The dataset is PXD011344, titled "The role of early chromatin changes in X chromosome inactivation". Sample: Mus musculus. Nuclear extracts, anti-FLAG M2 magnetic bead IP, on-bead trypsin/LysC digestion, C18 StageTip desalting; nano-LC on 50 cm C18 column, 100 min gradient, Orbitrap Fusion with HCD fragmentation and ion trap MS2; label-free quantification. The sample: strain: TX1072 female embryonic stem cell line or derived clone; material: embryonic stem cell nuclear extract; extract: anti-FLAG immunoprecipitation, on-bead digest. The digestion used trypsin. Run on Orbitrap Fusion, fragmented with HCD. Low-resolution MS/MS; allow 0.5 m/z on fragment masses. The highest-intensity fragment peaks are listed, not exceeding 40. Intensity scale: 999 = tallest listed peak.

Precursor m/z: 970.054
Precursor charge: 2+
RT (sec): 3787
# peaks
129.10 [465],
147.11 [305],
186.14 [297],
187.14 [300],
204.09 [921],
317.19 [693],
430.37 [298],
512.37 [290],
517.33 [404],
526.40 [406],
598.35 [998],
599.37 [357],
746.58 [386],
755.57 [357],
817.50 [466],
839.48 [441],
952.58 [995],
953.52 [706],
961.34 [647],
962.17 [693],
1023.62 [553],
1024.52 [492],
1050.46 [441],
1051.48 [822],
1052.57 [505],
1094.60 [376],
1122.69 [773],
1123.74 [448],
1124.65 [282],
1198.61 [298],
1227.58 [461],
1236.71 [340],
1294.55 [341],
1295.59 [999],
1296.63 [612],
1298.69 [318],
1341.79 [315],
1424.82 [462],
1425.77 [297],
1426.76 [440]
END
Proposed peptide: LRVNDQLIAVNGESLLGK
Posterior probability: 99%
Modified residues: none
Elemental formula: C84H147N25O27
Intensity explained: 55%
Neutral mass: 1938.093 Da
Stretches of unproven order: L1-D5, Q6-L7, G12-E13
Peak assignments: 129.10 [y1-H2O], 147.11 [y1], 186.14 [y2-H2O], 204.09 [y2], 317.19 [y3], 430.37 [y4], 512.37 [b9 2+], 517.33 [y5], 598.35 [b5], 599.37 [b5 isotope], 755.57 [b14 2+], 817.50 [y8], 839.48 [b7], 952.58 [b8], 953.52 [b8 isotope], 961.34 [prec-H2O 2+], 1023.62 [b9], 1122.69 [b10], 1123.74 [b10 isotope], 1236.71 [b11], 1341.79 [y13]